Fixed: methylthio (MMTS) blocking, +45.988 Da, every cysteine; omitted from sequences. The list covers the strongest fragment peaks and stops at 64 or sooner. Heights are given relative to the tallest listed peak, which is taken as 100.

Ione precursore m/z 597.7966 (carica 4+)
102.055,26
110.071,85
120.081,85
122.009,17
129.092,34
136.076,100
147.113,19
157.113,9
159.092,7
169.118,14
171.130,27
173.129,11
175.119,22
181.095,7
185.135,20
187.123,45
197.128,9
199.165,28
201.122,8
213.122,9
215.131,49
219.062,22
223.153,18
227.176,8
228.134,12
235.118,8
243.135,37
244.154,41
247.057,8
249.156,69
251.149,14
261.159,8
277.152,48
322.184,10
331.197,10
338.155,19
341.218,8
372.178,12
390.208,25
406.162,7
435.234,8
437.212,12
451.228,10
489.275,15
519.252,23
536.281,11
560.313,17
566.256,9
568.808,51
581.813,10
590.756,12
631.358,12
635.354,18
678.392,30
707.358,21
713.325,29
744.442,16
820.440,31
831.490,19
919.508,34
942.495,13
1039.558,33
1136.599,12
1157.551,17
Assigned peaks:
147.11	y1 +K
331.20	y3 +SP
678.39	y6 +PHL
942.50	y8 +TY
1039.56	y9 +P
1136.60	y10 +P
568.81	y10^2+
243.14	b2 +IE
372.18	b3 +E
519.25	b4 +F
406.16	EEF internal
435.23	PHLS internal
102.06	Imm-E
110.07	Imm-H
120.08	Imm-F
136.08	Imm-Y
Interpretation: IEEFLEQTLCPPTYPHLSPK
Conf.: 90%
Elemental formula: C109H166N24O32S2
Cleavages seen: 9 of 19
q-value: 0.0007
Measured neutral mass: 2387.157 Da

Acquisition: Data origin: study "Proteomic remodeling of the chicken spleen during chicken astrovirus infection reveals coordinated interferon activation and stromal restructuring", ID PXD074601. Species of origin: Gallus gallus. Recorded for this sample: strain: specific-pathogen-free White Leghorn; material: spleen; time: 4 days post-infection. The proteins were cleaved with trypsin. The instrument was Q Exactive.